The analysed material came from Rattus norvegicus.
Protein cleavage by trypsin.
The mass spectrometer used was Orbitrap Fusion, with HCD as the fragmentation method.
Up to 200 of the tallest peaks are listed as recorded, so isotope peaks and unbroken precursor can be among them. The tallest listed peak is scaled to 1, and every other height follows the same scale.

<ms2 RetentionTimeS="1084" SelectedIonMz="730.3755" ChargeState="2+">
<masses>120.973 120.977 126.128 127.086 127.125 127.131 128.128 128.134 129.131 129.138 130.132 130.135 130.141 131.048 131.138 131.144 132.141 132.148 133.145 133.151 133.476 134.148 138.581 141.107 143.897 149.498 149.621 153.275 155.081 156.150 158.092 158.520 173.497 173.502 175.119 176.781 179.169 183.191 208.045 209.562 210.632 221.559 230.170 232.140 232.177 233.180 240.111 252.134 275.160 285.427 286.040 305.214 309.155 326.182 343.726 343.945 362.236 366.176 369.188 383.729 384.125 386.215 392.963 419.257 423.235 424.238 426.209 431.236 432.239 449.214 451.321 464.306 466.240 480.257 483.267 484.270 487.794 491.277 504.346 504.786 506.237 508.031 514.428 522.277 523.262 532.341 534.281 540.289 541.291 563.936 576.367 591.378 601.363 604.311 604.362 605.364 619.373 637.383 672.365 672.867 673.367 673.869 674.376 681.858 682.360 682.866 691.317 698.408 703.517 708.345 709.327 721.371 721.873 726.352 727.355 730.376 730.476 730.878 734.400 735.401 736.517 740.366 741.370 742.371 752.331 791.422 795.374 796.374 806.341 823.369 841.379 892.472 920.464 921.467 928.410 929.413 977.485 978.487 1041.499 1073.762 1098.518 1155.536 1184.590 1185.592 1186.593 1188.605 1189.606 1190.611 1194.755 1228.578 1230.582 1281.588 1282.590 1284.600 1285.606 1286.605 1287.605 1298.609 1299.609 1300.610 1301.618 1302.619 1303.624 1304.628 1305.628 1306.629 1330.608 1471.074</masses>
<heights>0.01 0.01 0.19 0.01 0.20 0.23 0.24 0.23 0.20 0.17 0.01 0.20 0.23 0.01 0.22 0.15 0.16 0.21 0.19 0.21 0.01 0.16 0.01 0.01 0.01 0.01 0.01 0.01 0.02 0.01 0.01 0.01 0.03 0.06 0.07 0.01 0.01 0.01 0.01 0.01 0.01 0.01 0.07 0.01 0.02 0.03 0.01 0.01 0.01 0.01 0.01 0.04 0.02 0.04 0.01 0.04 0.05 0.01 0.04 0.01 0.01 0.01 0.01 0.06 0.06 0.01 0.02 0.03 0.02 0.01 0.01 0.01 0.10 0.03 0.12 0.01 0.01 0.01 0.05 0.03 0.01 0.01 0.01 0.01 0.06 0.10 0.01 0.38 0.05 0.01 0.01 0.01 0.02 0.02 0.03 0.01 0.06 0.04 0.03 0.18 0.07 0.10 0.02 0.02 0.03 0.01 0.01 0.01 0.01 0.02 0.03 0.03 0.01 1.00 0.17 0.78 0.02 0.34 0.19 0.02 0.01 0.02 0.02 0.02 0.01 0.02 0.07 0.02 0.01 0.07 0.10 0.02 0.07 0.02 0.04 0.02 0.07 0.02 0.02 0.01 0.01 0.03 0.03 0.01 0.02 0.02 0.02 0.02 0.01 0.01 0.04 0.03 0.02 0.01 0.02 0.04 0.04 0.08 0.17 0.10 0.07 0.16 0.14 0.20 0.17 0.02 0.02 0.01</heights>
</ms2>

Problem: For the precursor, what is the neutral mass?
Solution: By the relation M = (m/z − 1.00728) × 2, M is 1458.736 Da.

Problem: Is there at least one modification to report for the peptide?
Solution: Yes, this peptide has a TMTpro tag on the N-terminus.

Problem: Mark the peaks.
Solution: [(175.119, "y_1+"), (232.140, "y_2+"), (386.215, "y_4+"), (483.267, "y_5+"), (540.289, "y_6+"), (726.352, "y_8+"), (841.379, "y_9+"), (928.410, "y_10+"), (1041.499, "y_11+"), (1098.518, "y_12+"), (362.236, "b_1+"), (419.257, "b_2+"), (532.341, "b_3+"), (619.373, "b_4+"), (734.400, "b_5+"), (791.422, "b_6+"), (920.464, "b_7+"), (977.485, "b_8+"), (158.092, "y_1-NH3+"), (369.188, "y_4-NH3+"), (466.240, "y_5-NH3+"), (523.262, "y_6-NH3+"), (708.345, "y_8-H2O+"), (709.327, "y_8-NH3+"), (823.369, "y_9-H2O+"), (601.363, "b_4-H2O+"), (504.346, "a_3+"), (591.378, "a_4+"), (892.472, "a_7+"), (721.371, "p-H2O++"), (730.376, "p++"), (127.086, "int GP-CO"), (155.081, "int GP"), (252.134, "int GPP"), (309.155, "int GPPG"), (305.214, "cleaved tag"), (126.128, "reporter"), (127.125, "reporter"), (127.131, "reporter"), (128.128, "reporter"), (128.134, "reporter"), (129.131, "reporter"), (129.138, "reporter"), (130.132, "reporter"), (130.135, "reporter"), (130.141, "reporter"), (131.138, "reporter"), (131.144, "reporter"), (132.141, "reporter"), (132.148, "reporter"), (133.145, "reporter"), (133.151, "reporter"), (134.148, "reporter"), (484.270, "y_5+ iso1"), (541.291, "y_6+ iso1"), (721.873, "p-H2O++ iso1"), (727.355, "y_8+ iso1"), (730.878, "p++ iso1"), (735.401, "b_5+ iso1"), (921.467, "b_7+ iso1"), (929.413, "y_10+ iso1"), (978.487, "b_8+ iso1")]

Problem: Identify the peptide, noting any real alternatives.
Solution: {"(+304.21)-GGLSDGEGPPGGR": 0.99}